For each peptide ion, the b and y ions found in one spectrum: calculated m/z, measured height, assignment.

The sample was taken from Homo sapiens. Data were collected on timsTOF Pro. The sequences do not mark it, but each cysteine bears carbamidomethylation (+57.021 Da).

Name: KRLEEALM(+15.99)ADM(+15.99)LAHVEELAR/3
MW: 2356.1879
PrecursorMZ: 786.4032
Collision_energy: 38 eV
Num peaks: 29
285.203 34 b2
359.240 47 y3
427.230 45 y7++
488.283 17 y4
494.268 68 b8++
527.330 23 b4
587.300 63 b10++
592.808 43 y10++
617.325 51 y5
656.373 34 b5
660.818 94 b11++
685.840 100 y12++
716.394 40 y6
717.360 8 b12++
727.410 12 b6
821.408 35 b14++
840.494 28 b7
851.419 29 y15++
853.453 46 y7
924.490 48 y8
935.464 35 b16++
987.529 9 b8
999.985 47 b17++
1037.574 30 y9
1056.527 29 b18++
1058.566 9 b9
1092.045 31 b19++
1173.593 9 b10
1433.713 19 b12

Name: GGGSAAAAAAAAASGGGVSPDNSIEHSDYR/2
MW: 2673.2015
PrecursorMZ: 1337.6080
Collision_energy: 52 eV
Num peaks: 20
338.182 46 y2
453.209 19 y3
540.241 38 y4
543.252 85 b8
614.289 100 b9
677.300 73 y5
685.326 48 b10
756.363 17 b11
806.343 17 y6
827.401 41 b12
898.438 38 b13
985.470 15 b14
1006.459 30 y8
1120.502 25 y9
1255.603 19 b18
1332.582 37 y11
1342.635 15 b19
1554.714 7 b21
1575.703 13 y14
1668.757 15 b22

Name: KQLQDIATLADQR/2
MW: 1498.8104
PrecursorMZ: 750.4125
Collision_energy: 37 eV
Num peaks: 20
257.161 51 b2
303.178 97 y2
370.245 43 b3
418.204 51 y3
489.242 71 y4
498.303 93 b4
602.326 65 y5
613.330 100 b5
703.373 43 y6
726.414 10 b6
774.410 34 y7
797.452 63 b7
887.495 43 y8
898.499 41 b8
1002.521 42 y9
1011.583 36 b9
1130.580 50 y10
1197.647 36 b11
1243.664 33 y11
1371.723 45 y12

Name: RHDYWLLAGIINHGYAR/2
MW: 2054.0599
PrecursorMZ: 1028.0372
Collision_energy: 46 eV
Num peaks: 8
409.194 100 b3
466.241 28 y4
572.258 49 b4
603.300 33 y5
717.343 48 y6
830.427 91 y7
943.511 47 y8
1055.542 23 b8

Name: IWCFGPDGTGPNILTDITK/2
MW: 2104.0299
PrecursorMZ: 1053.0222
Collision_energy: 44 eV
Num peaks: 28
248.160 25 y2
300.171 35 b2
361.245 29 y3
460.201 100 b3
476.271 22 y4
577.319 52 y5
607.270 53 b4
664.291 48 b5
690.403 66 y6
761.344 6 b6
803.487 11 y7
876.371 23 b7
917.530 3 y8
933.392 4 b8
1014.583 28 y9
1034.440 22 b9
1071.604 46 y10
1091.462 10 b10
1172.652 12 y11
1188.514 2 b11
1229.674 20 y12
1302.557 6 b12
1344.701 2 y13
1415.641 8 b13
1441.753 9 y14
1498.775 19 y15
1528.725 6 b14
1645.843 8 y16

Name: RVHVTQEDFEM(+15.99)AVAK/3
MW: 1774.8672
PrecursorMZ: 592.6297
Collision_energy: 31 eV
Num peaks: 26
256.177 26 b2
297.180 38 b5++
317.218 41 y3
361.209 38 b6++
388.255 65 y4
393.236 85 b3
425.730 36 b7++
483.244 100 b8++
492.304 87 b4
535.291 12 y5
556.778 43 b9++
592.269 46 y10++
593.352 47 b5
621.299 72 b10++
642.792 49 y11++
664.333 36 y6
694.817 11 b11++
721.410 28 b6
760.856 32 y13++
811.402 23 y7
850.453 29 b7
926.429 37 y8
965.480 32 b8
1055.471 29 y9
1183.530 19 y10
1241.591 45 b10

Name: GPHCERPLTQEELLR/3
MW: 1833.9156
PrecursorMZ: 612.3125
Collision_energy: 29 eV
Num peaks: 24
292.140 56 b3
369.161 61 b6++
401.287 50 y3
452.171 41 b4
474.229 87 b8++
524.753 71 b9++
530.330 51 y4
549.811 38 y9++
581.214 76 b5
588.783 57 b10++
627.862 36 y10++
653.304 37 b11++
659.372 42 y5
692.383 68 y11++
717.825 21 b12++
737.315 44 b6
772.398 100 y12++
774.367 52 b13++
787.431 61 y6
830.909 18 b14++
840.928 63 y13++
888.479 24 y7
947.452 27 b8
1098.615 9 y9

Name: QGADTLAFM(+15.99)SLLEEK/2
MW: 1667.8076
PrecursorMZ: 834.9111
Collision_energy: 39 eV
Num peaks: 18
257.124 98 b3
276.155 88 y2
372.151 100 b4
405.198 74 y3
473.199 66 b5
518.282 95 y4
586.283 62 b6
631.366 63 y5
657.320 27 b7
718.398 49 y6
804.389 49 b8
865.434 41 y7
951.424 61 b9
1012.502 84 y8
1038.456 12 b10
1083.539 45 y9
1196.623 15 y10
1412.698 37 y12

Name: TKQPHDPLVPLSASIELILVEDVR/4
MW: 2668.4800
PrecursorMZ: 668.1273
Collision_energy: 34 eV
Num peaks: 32
274.187 17 y2
358.208 18 b3
389.214 22 y3
459.246 28 b8++
508.780 31 b9++
518.257 27 y4
543.314 5 y9++
557.306 33 b10++
592.320 11 b5
599.856 31 y10++
613.848 28 b11++
617.325 100 y5
643.372 32 y11++
657.364 23 b12++
678.890 35 y12++
692.883 62 b13++
707.347 21 b6
730.409 72 y6
736.399 25 b14++
792.941 29 b15++
843.493 48 y7
857.462 44 b16++
914.004 9 b17++
917.484 26 b8
956.578 19 y8
1016.552 16 b9
1085.620 12 y9
1198.657 20 b22++
1198.704 16 y10
1226.689 5 b11
1285.736 4 y11
1443.805 17 y13